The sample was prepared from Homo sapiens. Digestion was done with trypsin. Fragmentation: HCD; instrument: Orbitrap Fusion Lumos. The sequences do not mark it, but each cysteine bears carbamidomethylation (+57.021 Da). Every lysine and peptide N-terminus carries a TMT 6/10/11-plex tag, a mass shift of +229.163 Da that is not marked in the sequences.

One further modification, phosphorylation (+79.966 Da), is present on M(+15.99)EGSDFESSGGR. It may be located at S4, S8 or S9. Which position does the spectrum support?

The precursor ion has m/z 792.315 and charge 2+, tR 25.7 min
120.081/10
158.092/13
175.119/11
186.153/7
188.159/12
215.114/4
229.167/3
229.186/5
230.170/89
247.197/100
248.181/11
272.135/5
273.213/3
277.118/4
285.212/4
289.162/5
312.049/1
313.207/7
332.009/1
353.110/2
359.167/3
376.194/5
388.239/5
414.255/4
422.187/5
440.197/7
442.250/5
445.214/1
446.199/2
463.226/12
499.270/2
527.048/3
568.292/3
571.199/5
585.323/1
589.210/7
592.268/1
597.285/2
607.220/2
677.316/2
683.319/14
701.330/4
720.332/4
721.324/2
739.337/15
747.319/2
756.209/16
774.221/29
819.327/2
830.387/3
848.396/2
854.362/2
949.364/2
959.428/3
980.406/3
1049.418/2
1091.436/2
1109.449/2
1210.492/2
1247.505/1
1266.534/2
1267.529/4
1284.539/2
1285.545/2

Compatible with y5 at 463.226, y7 at 739.337 and y8 at 854.362: S4. Not compatible: S8. There is a fit between y4 at 376.194, y5 at 463.226 and y7 at 739.337 and S4, and none between y4 at 376.194, y5 at 463.226 and y7 at 739.337 and S9. Position of the modification: S4. Written out: M(+15.99)EGS(+79.97)DFESSGGR.

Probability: 99%
Assignments: 120.08 is F immonium; 158.09 is y1-NH3; 175.12 is y1; 215.11 is y2-NH3; 230.17 is cleaved tag; 272.14 is y3-NH3; 289.16 is y3; 359.17 is y4-NH3; 376.19 is y4; 442.25 is b2-CH4SO; 445.21 is y5-H2O; 446.20 is y5-NH3; 463.23 is y5; 499.27 is b3-CH4SO; 592.27 is y6; 721.32 is y7-H2O; 739.34 is y7; 747.32 is b5-H3PO4; 854.36 is y8; 980.41 is y10-H3PO4; 1109.45 is y11-H3PO4